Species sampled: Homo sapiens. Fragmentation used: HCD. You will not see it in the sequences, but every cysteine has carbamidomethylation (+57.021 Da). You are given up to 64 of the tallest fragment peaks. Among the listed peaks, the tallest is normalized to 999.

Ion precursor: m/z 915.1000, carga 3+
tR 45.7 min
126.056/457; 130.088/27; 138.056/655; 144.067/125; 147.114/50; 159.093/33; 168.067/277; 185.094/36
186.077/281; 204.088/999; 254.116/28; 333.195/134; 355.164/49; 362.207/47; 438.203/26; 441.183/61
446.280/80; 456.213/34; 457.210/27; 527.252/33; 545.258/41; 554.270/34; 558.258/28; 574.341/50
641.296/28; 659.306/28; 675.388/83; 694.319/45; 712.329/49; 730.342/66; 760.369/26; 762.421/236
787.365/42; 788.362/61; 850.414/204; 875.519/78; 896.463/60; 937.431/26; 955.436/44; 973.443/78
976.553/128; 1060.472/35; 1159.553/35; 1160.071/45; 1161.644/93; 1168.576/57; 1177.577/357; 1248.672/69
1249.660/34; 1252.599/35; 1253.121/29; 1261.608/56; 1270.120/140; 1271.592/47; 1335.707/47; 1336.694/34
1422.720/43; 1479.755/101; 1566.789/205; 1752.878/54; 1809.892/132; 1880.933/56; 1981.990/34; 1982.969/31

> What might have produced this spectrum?
GFGQPSSTTAGWSGSSSGQTLSTQLWK (confidence 90%)

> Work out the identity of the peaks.
130.088 (y1-NH3), 147.114 (y1), 159.093 (W immonium), 333.195 (y2), 446.280 (y3), 545.258 (internal PSSTTA), 574.341 (y4), 675.388 (y5), 762.421 (y6), 973.443 (b11-H2O), 976.553 (y8), 1161.644 (y10), 1168.576 (y23-H2O(2+)), 1177.577 (y23(2+)), 1248.672 (y11), 1261.608 (y25-NH3(2+)), 1270.120 (y25(2+)), 1335.707 (y12), 1479.755 (y14), 1566.789 (y15), 1752.878 (y16), 1809.892 (y17), 1880.933 (y18), 1981.990 (y19)

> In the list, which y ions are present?
y1, y2, y3, y4, y5, y6, y8, y10, y11, y12, y14, y15, y16, y17, y18, y19, y23 and y25.

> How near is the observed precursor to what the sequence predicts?
m/z (calc) = 915.1035; error = -3.8 ppm.